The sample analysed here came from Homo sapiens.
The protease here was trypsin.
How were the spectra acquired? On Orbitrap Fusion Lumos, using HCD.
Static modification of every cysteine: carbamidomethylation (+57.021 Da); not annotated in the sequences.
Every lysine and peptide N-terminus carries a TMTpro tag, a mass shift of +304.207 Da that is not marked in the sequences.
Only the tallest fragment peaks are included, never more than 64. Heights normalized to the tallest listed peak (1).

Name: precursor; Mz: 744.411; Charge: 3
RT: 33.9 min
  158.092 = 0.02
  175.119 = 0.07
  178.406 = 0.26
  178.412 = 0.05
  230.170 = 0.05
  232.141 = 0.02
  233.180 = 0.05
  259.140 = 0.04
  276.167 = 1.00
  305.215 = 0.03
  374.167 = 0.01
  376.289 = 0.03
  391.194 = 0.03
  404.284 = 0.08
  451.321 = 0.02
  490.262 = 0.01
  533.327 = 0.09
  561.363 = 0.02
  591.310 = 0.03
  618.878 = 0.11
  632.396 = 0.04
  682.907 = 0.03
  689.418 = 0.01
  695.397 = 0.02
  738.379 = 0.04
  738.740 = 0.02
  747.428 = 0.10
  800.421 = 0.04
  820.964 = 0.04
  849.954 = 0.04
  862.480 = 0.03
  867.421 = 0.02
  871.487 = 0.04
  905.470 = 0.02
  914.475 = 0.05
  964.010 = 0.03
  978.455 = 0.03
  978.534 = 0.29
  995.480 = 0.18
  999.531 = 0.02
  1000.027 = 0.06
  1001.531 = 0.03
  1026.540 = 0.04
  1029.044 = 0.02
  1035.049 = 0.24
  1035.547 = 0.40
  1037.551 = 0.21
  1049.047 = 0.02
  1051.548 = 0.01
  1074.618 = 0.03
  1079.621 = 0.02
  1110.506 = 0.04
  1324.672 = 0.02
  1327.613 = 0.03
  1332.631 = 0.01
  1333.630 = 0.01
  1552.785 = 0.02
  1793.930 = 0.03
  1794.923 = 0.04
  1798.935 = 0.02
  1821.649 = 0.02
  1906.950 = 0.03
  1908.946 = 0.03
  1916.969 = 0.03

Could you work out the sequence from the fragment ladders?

The neutral mass calculated from the precursor m/z 744.411 and charge 3+ is 2230.211 Da.

Here is the y series, read from the C-terminus and starting from water plus a proton (19.018):
y1 175.119: +156.101 = R
y2 276.167: +101.048 = T
y3 391.194: +115.027 = D
y4 490.262: +99.068 = V
y5 591.310: +101.048 = T
y6 738.379: +147.069 = F
y7 867.421: +129.042 = E
y8 995.480: +128.059 = Q
y9 1110.506: +115.026 = D
Spacing between the final y ion and MH+: 1120.71 = residues not identified by this step

Stepping through the b ions from the N-terminus, beginning from a proton (1.007):
b1 404.284: +403.277 = V with the terminal +304.21
b2 533.327: +129.043 = E
b3 632.396: +99.069 = V
b4 689.418: +57.022 = G

Between the cleavages of b 689.418 and y 1110.506, by the precursor mass: 432.30 = K(+304.21)

The assignment is VEVGKDQEFTVDTR, and calculation gives its mass as 2230.209 Da.

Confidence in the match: 0.99
What each peak is: 158.092 is y(1)-NH3, 175.119 is y(1), 259.140 is y(2)-NH3, 276.167 is y(2), 305.215 is cleaved tag, 374.167 is y(3)-NH3, 376.289 is a(1), 391.194 is y(3), 404.284 is b(1), 490.262 is y(4), 533.327 is b(2), 561.363 is b(5)²⁺, 591.310 is y(5), 618.878 is b(6)²⁺, 632.396 is b(3), 682.907 is b(7)²⁺, 689.418 is b(4), 738.379 is y(6), 738.740 is p-NH3³⁺, 747.428 is b(8)²⁺, 800.421 is y(11)²⁺, 820.964 is b(9)²⁺, 849.954 is y(12)²⁺, 862.480 is b(10)-H2O²⁺, 867.421 is y(7), 871.487 is b(10)²⁺, 905.470 is y(13)-H2O²⁺, 914.475 is y(13)²⁺, 978.455 is y(8)-NH3, 978.534 is b(12)²⁺, 995.480 is y(8), 1110.506 is y(9)